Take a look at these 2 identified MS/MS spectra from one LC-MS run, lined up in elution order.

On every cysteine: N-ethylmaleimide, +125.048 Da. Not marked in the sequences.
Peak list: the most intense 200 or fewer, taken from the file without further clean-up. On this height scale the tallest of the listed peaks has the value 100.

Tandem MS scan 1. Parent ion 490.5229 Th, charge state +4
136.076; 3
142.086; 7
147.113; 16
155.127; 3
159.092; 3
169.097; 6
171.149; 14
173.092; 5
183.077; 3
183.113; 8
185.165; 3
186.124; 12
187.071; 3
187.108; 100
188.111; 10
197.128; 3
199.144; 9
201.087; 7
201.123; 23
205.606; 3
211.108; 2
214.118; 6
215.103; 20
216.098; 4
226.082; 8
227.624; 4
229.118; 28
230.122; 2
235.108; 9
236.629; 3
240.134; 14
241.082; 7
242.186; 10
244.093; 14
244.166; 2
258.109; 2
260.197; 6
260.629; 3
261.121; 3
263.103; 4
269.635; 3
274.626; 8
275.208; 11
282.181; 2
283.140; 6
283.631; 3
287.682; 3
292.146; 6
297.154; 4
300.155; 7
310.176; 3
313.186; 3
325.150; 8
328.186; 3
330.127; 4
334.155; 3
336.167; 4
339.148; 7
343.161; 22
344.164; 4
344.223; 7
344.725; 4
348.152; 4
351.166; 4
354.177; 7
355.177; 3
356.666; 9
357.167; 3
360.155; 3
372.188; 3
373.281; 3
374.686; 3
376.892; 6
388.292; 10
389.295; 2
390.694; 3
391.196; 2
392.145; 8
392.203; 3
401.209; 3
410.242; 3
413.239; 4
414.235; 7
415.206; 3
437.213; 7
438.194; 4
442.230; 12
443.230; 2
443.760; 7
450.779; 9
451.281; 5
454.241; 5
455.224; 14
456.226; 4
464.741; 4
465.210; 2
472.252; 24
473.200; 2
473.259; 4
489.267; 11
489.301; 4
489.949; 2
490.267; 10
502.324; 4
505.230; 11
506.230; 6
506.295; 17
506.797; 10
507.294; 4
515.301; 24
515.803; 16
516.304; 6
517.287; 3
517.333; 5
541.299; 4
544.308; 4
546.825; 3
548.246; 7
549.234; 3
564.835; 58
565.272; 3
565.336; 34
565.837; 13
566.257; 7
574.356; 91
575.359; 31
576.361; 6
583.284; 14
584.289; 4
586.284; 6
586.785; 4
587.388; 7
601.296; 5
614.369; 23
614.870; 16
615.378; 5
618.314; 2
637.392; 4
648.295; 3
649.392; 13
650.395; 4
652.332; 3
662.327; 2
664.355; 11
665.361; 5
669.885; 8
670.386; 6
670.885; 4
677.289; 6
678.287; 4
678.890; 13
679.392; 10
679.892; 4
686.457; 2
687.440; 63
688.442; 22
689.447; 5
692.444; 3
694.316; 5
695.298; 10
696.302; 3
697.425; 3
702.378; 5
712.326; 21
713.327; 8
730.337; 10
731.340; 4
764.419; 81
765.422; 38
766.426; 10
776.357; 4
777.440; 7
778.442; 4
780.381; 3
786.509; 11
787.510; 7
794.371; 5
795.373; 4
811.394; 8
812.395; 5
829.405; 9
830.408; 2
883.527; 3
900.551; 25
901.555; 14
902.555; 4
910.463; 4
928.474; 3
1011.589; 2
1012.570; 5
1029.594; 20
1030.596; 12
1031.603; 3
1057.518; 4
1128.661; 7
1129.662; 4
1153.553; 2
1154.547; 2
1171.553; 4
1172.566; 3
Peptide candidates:
  EKNTQEVVENVIGELKK isolated at M+2 [confident, 99%]
Mods: none
Theoretical neutral mass: 1956.0528 Da
Assigned peaks:
  147.113 y1
  171.149 internal-VV-CO
  186.124 internal-NV-CO
  187.071 internal-GE
  199.144 internal-VV
  201.123 internal-EV-CO
  211.108 internal-EV-H2O
  214.118 internal-NV
  216.098 internal-NT
  226.082 internal-EN-H2O
  229.118 internal-EV
  230.122 internal-EV isotope
  240.134 b2-H2O
  242.186 internal-LK
  244.093 internal-EN
  258.109 internal-QE
  275.208 y2
  287.682 y5++
  292.146 b5-H2O++
  300.155 internal-IGE
  310.176 internal-EVV-H2O
  325.150 internal-VEN-H2O
  328.186 internal-EVV
  343.161 internal-VEN
  344.164 internal-VEN isotope
  344.223 y6++
  344.725 y6++ isotope
  354.177 b3-H2O
  355.177 b3-H2O isotope
  356.666 b6-H2O++
  357.167 b6-H2O++ isotope
  372.188 b3
  376.892 y10+++
  388.292 y3
  389.295 y3 isotope
  413.239 internal-IGEL
  415.206 b7++
  442.230 internal-VVEN
  443.230 internal-VVEN isotope
  450.779 y8++
  451.281 y8++ isotope
  455.224 b4-H2O
  456.226 b4-H2O isotope
  464.741 b8++
  472.252 internal-KNTQ
  473.200 internal-NTQE
  473.259 internal-KNTQ isotope
  506.295 y9-H2O++
  506.797 y9-H2O++ isotope
  507.294 y9-H2O++ 2nd isotope
  515.301 y9++
  515.803 y9++ isotope
  516.304 y9++ 2nd isotope
  517.333 y4
  564.835 y10++
  565.336 y10++ isotope
  565.837 y10++ 2nd isotope
  574.356 y5
  575.359 y5 isotope
  576.361 y5 2nd isotope
  583.284 b5-H2O
  584.289 b5-H2O isotope
  586.284 b10++
  586.785 b10++ isotope
  601.296 b5
  614.369 y11++
  614.870 y11++ isotope
  669.885 y12-H2O++
  670.386 y12-H2O++ isotope
  670.885 y12-H2O++ 2nd isotope
  678.890 y12++
  679.392 y12++ isotope
  679.892 y12++ 2nd isotope
  687.440 y6
  688.442 y6 isotope
  689.447 y6 2nd isotope
  712.326 b6-H2O
  713.327 b6-H2O isotope
  730.337 b6
  731.340 b6 isotope
  786.509 y7
  787.510 y7 isotope
  811.394 b7-H2O
  812.395 b7-H2O isotope
  829.405 b7
  830.408 b7 isotope
  883.527 y8-NH3
  900.551 y8
  901.555 y8 isotope
  902.555 y8 2nd isotope
  910.463 b8-H2O
  928.474 b8
  1011.589 y9-H2O
  1012.570 y9-NH3
  1029.594 y9
  1030.596 y9 isotope
  1031.603 y9 2nd isotope
  1057.518 b9
  1128.661 y10
  1129.662 y10 isotope
  1153.553 b10-H2O
  1154.547 b10-H2O isotope
  1171.553 b10
  1172.566 b10 isotope

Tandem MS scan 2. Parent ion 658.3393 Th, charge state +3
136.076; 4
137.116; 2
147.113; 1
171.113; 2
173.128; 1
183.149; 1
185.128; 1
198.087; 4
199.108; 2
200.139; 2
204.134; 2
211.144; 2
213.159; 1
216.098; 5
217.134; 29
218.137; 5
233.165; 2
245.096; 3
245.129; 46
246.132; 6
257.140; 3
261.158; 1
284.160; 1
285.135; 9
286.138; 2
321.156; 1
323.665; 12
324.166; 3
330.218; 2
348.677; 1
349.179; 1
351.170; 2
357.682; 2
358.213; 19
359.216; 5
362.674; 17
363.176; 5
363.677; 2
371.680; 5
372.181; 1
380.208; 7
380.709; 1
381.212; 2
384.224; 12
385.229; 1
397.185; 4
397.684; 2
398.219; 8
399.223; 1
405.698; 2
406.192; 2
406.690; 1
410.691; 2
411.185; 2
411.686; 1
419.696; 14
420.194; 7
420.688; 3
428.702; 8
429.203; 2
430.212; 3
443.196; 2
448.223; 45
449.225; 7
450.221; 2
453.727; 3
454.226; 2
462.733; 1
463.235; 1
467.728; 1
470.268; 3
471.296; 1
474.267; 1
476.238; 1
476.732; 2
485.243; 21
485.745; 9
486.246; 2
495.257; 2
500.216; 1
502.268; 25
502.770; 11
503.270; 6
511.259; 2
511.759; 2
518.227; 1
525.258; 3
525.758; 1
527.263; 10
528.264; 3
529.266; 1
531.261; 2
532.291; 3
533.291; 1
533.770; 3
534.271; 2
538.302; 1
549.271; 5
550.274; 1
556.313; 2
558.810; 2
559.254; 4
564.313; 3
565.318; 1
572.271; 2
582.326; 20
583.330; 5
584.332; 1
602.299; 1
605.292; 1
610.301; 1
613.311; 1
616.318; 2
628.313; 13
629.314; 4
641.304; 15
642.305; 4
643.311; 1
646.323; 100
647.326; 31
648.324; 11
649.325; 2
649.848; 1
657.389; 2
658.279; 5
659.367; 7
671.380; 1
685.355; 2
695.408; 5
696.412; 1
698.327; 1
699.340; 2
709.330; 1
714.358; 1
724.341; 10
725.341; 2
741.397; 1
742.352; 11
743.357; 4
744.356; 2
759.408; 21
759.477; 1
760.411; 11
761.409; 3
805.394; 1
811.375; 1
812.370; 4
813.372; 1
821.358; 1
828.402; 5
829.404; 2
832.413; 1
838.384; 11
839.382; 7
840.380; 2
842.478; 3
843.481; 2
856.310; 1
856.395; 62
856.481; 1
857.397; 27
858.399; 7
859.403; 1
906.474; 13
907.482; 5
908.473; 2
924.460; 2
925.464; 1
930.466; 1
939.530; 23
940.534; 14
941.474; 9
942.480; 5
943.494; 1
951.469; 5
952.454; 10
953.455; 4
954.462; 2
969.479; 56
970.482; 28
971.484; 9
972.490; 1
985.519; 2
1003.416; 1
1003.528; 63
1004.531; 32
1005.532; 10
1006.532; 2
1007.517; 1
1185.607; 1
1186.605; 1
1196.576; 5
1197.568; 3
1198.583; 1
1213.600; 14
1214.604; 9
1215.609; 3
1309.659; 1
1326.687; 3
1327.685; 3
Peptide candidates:
  HFIENTNLPFLPTPM[Oxidation]GK isolated at M+1 [confident, 99%]
Mods: oxidation on M15
Theoretical neutral mass: 1970.9924 Da
Assigned peaks:
  147.113 y1
  171.113 internal-PT-CO
  183.149 internal-LP-CO
  198.087 internal-NT-H2O
  199.108 internal-PT
  204.134 y2
  211.144 internal-LP
  216.098 internal-NT
  217.134 internal-PF-CO
  218.137 internal-PF-CO isotope
  233.165 internal-FI-CO
  245.096 internal-PM[Oxidation]
  245.129 internal-PF
  246.132 internal-PF isotope
  257.140 a2
  261.158 internal-FI
  285.135 b2
  286.138 b2 isotope
  321.156 b5++
  323.665 y6++
  324.166 y6++ isotope
  351.170 y3
  358.213 internal-LPF
  359.216 internal-LPF isotope
  362.674 b6-H2O++
  363.176 b6-H2O++ isotope
  363.677 b6-H2O++ 2nd isotope
  371.680 b6++
  372.181 b6++ isotope
  380.208 y7++
  380.709 y7++ isotope
  384.224 y4-CH4SO
  385.229 y4-CH4SO isotope
  398.219 b3
  399.223 b3 isotope
  419.696 b7-H2O++
  420.194 b7-H2O++ isotope
  428.702 b7++
  429.203 b7++ isotope
  430.212 y4-H2O
  443.196 internal-PTPM[Oxidation]
  448.223 y4
  449.225 y4 isotope
  470.268 y9-CH4SO++
  471.296 internal-LPFL
  476.238 b8-H2O++
  476.732 b8-NH3++
  485.243 b8++
  485.745 b8++ isotope
  486.246 b8++ 2nd isotope
  500.216 internal-PTPM[Oxidation]G
  502.268 y9++
  502.770 y9++ isotope
  503.270 y9++ 2nd isotope
  525.258 b9-NH3++
  525.758 b9-NH3++ isotope
  527.263 b4
  528.264 b4 isotope
  529.266 b4 2nd isotope
  531.261 y5-H2O
  533.770 b9++
  534.271 b9++ isotope
  549.271 y5
  550.274 y5 isotope
  556.313 internal-PFLPT
  558.810 y10++
  582.326 y6-CH4SO
  583.330 y6-CH4SO isotope
  584.332 y6-CH4SO 2nd isotope
  613.311 a5
  628.313 y6-H2O
  629.314 y6-H2O isotope
  641.304 b5
  642.305 b5 isotope
  643.311 b5 2nd isotope
  646.323 y6
  647.326 y6 isotope
  648.324 y6 2nd isotope
  649.325 y6 3rd isotope
  695.408 y7-CH4SO
  696.412 y7-CH4SO isotope
  714.358 a6
  724.341 b6-H2O
  725.341 b6-H2O isotope
  741.397 y7-H2O
  742.352 b6
  743.357 b6 isotope
  744.356 b6 2nd isotope
  759.408 y7
  760.411 y7 isotope
  761.409 y7 2nd isotope
  828.402 a7
  829.404 a7 isotope
  838.384 b7-H2O
  839.382 b7-H2O isotope
  840.380 b7-H2O 2nd isotope
  842.478 y8-CH4SO
  843.481 y8-CH4SO isotope
  856.395 b7
  857.397 b7 isotope
  858.399 b7 2nd isotope
  859.403 b7 3rd isotope
  906.474 y8
  907.482 y8 isotope
  939.530 y9-CH4SO
  940.534 y9-CH4SO isotope
  951.469 b8-H2O
  952.454 b8-NH3
  953.455 b8-NH3 isotope
  954.462 b8-NH3 2nd isotope
  969.479 b8
  970.482 b8 isotope
  971.484 b8 2nd isotope
  972.490 b8 3rd isotope
  985.519 y9-H2O
  1003.528 y9
  1004.531 y9 isotope
  1005.532 y9 2nd isotope
  1006.532 y9 3rd isotope
  1185.607 a10
  1186.605 a10 isotope
  1196.576 b10-NH3
  1213.600 b10
  1214.604 b10 isotope
  1215.609 b10 2nd isotope
  1309.659 b11-NH3
  1326.687 b11
  1327.685 b11 isotope

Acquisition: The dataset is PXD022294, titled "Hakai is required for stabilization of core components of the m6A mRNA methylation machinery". Species: Drosophila melanogaster. The study asks how the E3 ubiquitin ligase Hakai contributes to the m6A mRNA methyltransferase complex in Drosophila S2R+ cells. Proteome analyses compared Hakai-depleted cells with lacZ dsRNA control cells using SILAC forward and reverse label swaps, and label-free proteomes were acquired for control knockdowns. Recorded for this sample: strain: S2R+; material: cells; silac mix: Hakai knockdown (heavy) vs lacZ control knockdown (light), forward. The peptides result from digestion with trypsin. Setup: Q Exactive Plus, HCD.